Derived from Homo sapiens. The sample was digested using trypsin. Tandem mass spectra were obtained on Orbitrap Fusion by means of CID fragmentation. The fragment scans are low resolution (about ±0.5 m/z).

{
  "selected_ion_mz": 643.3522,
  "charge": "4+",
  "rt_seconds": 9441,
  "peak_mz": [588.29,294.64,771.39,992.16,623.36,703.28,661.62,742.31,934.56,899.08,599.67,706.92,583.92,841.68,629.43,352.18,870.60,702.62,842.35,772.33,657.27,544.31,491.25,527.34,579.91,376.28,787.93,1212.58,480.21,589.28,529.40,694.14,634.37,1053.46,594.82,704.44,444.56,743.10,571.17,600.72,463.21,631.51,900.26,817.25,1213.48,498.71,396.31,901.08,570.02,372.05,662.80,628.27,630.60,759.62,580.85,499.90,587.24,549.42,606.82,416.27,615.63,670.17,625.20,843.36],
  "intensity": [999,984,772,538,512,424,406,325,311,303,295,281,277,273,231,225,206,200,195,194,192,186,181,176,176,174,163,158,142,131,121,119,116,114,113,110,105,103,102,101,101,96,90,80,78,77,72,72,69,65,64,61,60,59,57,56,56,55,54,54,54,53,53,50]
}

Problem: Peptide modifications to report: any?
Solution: Yes, the peptide is modified: a TMT 6/10/11-plex tag on the N-terminus and a TMT 6/10/11-plex tag on K22.

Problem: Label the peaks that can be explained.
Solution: y1 at 376.28, y2 at 491.25, y3 at 588.29, y3 2+ at 294.64, y4 at 703.28, y4 2+ at 352.18, y6 2+ at 416.27, y8 2+ at 480.21, y9 2+ at 544.31, y10 2+ at 579.91, y11 2+ at 629.43, y12 2+ at 702.62, y13 2+ at 759.62, y14 2+ at 787.93, b3 at 529.40, b5 at 771.39, b9 at 1053.46, b11 2+ at 657.27, b12 2+ at 706.92, b13 2+ at 742.31, b15 2+ at 842.35, b16 2+ at 870.60, b17 2+ at 899.08, b18 2+ at 934.56, b19 2+ at 992.16, y3 isotope at 589.28, y4 isotope at 704.44, b5 isotope at 772.33

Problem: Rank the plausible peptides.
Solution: {"(+229.16)-GLELEPGAGLFVAQAGGADPDK(+229.16)": "99%"}